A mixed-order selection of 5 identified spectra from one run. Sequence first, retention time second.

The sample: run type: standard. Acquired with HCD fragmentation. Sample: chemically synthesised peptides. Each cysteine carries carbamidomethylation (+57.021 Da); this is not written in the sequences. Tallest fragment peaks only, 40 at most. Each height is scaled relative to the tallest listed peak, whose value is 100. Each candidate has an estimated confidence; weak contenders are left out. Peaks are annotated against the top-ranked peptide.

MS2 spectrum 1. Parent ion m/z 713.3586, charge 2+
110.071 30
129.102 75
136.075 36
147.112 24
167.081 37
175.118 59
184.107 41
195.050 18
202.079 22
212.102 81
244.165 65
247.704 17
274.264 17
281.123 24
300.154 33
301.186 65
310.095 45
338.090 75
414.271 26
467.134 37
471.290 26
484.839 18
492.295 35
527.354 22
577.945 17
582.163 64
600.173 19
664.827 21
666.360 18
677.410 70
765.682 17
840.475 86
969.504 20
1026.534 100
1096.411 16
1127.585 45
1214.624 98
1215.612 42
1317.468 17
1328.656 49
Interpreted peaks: y1 at 175.118, y4 at 492.295, y6 at 677.410, y7 at 840.475, y8 at 969.504, y9 at 1026.534, y10 at 1127.585, y11 at 1214.624, y12 at 1328.656, y12(2+) at 664.827, b2 at 212.102, b3-H2O at 281.123, a2 at 184.107, imm Y at 136.075
Proposed peptide: PNSTGEYGKGFIR (confidence 0.99)
Recorded at 25.8 min

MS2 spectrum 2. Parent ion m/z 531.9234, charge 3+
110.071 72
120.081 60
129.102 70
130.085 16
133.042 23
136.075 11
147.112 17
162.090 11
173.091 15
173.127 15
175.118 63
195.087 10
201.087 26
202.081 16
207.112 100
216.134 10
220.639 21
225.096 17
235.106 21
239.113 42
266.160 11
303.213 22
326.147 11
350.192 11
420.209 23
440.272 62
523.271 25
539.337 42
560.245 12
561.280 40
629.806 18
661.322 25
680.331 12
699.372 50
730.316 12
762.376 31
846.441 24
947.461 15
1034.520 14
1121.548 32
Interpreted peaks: y1 at 175.118, y2 at 303.213, y3 at 440.272, y3(2+) at 220.639, y4 at 539.337, y5 at 699.372, y5(2+) at 350.192, y6 at 846.441, y8 at 1034.520, y9 at 1121.548, y9(2+) at 561.280, y10(2+) at 629.806, y10(3+) at 420.209, y11(2+) at 680.331, b2 at 235.106, b5 at 560.245, b7-H2O at 730.316, a2 at 207.112, int(HS) at 225.096, int(TH) at 239.113, int(HK) at 266.160, int(THS) at 326.147, imm H at 110.071, imm F at 120.081, imm C(cam) at 133.042
Proposed peptide: SFTHSSTFCVHKR (confidence 0.99)
Recorded at 17.1 min

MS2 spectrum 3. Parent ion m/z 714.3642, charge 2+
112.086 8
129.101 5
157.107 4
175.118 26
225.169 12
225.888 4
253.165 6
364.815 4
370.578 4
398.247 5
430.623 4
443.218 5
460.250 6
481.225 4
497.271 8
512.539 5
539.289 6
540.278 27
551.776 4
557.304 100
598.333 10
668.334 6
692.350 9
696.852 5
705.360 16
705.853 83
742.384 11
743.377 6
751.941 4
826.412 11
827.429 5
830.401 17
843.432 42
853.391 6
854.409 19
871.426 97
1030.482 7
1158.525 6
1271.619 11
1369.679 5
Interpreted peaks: y1 at 175.118, y4 at 460.250, y5 at 557.304, y7 at 743.377, y8 at 830.401, y10 at 1030.482, y11 at 1158.525, y12 at 1271.619, b3 at 398.247, b5 at 598.333, b7 at 742.384, b8 at 871.426, y1-H2O at 157.107, y4-NH3 at 443.218, y5-H2O at 539.289, y5-NH3 at 540.278, b2-NH3 at 253.165, b6-NH3 at 668.334, b8-NH3 at 854.409, a8 at 843.432, precursor-H2O(2+) at 705.360, precursor-NH3(2+) at 705.853, imm R-NH3 at 112.086
Proposed peptide: RLQAESGEPPSTR (confidence 0.99)
Recorded at 15.5 min

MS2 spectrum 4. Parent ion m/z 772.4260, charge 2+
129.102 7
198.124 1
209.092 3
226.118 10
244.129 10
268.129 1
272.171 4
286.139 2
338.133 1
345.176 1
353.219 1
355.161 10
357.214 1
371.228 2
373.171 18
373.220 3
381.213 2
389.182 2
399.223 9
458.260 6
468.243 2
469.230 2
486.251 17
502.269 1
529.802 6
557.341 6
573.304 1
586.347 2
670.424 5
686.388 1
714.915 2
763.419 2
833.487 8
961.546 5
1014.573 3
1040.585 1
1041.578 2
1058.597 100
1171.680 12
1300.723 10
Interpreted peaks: y2 at 272.171, y3 at 373.220, y5 at 557.341, y6 at 670.424, y7 at 833.487, y8 at 961.546, y9 at 1058.597, y9(2+) at 529.802, y10 at 1171.680, y10(2+) at 586.347, y11 at 1300.723, y12(2+) at 714.915, b2 at 244.129, b3 at 373.171, b4 at 486.251, y9-H2O at 1040.585, y9-NH3 at 1041.578, b2-H2O at 226.118, b3-H2O at 355.161, b4-H2O at 468.243, b4-NH3 at 469.230, a3 at 345.176, a4 at 458.260, precursor-H2O(2+) at 763.419, int(KEL-H2O) at 353.219, int(KEL) at 371.228, int(PQY) at 389.182, int(LPQY) at 502.269, int(PQYLA) at 573.304, int(PQYLAL) at 686.388
Proposed peptide: DKELPQYLALTPR (confidence 0.99)
Recorded at 39.8 min

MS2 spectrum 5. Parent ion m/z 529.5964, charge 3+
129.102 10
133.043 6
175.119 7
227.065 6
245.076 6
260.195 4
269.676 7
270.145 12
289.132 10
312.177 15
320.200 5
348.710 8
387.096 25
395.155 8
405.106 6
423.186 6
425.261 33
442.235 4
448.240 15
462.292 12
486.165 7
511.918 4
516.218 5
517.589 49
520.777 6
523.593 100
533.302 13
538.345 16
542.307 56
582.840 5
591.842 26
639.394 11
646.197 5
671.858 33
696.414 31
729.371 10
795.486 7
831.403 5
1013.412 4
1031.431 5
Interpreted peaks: y1 at 175.119, y2 at 312.177, y3 at 425.261, y4 at 538.345, y4(2+) at 269.676, y5 at 639.394, y5(2+) at 320.200, y6 at 696.414, y6(2+) at 348.710, y7 at 795.486, y8(2+) at 462.292, y9(2+) at 542.307, y10(2+) at 591.842, y11(2+) at 671.858, y11(3+) at 448.240, y12(2+) at 729.371, b2 at 245.076, b3 at 405.106, y9-H2O(2+) at 533.302, y10-H2O(2+) at 582.840, b2-H2O at 227.065, b3-H2O at 387.096, b4-H2O at 486.165, b5-H2O at 646.197, b9-H2O at 1031.431, b9-H2O(2+) at 516.218, precursor-H2O(3+) at 523.593, int(CK) at 289.132, imm C(cam) at 133.043
Proposed peptide: EDCVCKVGTILHR (confidence 0.99)
Recorded at 27.8 min